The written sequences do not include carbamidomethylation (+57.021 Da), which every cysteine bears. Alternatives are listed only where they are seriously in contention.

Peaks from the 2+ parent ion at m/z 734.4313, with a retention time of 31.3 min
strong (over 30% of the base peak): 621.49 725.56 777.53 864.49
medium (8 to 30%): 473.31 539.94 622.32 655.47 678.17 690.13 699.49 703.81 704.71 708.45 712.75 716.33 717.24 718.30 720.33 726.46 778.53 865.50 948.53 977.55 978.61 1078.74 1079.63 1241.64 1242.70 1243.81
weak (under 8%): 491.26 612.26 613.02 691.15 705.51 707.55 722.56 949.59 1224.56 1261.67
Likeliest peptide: IIYTLSPTKIYR (confidence 99%)
Modifications: none
Mass error: -1.1 ppm
Backbone bonds with an ion: 6 of 11
Protein: Poly(ribitol-phosphate) beta-N-acetylglucosaminyltransferase TarS (tarS, A0A0H3JPC6)
Taxon: Staphylococcus aureus
Observed mass: 1466.848 Da
Matched peaks: 473.31 [b4-18]; 491.26 [b4]; 539.94 [y9^2+]; 612.26 [y10-18^2+]; 621.49 [y10^2+]; 678.17 [y11^2+]; 725.56 [precursor-18^2+]; 777.53 [y6]; 778.53 [y6 iso1]; 864.49 [y7]; 865.50 [y7 iso1]; 977.55 [y8]; 978.61 [y8 iso1]; 1078.74 [y9]; 1079.63 [y9 iso1]; 1224.56 [y10-17]; 1241.64 [y10]

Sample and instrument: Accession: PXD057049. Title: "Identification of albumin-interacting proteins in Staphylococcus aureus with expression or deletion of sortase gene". Organism(s): Staphylococcus aureus. The sample: genotype: srtA deletion; treatment: albumin bait; extract: albumin pull-down. Enzymatic digestion was performed using trypsin. The instrument was LTQ Orbitrap Elite, and the fragmentation method was CID. Low-resolution MS/MS; allow 0.5 m/z on fragment masses.